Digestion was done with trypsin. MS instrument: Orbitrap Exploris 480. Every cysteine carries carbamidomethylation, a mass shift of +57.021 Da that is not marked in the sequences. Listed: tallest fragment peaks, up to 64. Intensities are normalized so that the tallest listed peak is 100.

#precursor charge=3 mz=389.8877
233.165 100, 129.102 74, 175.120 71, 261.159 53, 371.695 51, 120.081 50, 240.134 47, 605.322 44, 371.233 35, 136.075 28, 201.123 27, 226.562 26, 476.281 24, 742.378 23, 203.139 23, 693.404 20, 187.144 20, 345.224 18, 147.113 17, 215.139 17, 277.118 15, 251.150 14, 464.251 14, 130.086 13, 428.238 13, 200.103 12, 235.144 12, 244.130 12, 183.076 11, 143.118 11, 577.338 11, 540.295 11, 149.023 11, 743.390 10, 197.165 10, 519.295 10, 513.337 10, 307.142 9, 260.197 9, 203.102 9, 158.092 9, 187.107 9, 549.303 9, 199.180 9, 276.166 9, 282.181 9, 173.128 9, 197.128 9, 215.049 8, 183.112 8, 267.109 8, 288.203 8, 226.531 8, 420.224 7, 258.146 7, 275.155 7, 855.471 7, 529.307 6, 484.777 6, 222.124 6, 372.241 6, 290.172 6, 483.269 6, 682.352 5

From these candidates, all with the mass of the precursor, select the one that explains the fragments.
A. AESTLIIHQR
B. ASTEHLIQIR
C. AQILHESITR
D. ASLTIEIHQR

Final answer: C, AQILHESITR. Ion types: b and y; matched: 1 for A, 2 for B, 10 for C and 2 for D.

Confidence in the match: 0.99
Fragment annotation: 175.120 -> y1 | 371.695 -> y6^2 | 605.322 -> y5 | 371.233 -> y3-18 | 476.281 -> y4 | 742.378 -> y6 | 428.238 -> y7^2 | 200.103 -> b2 | 183.076 -> b2-17 | 540.295 -> y9-17^2 | 158.092 -> y1-17 | 276.166 -> y2 | 855.471 -> y7 | 484.777 -> y8^2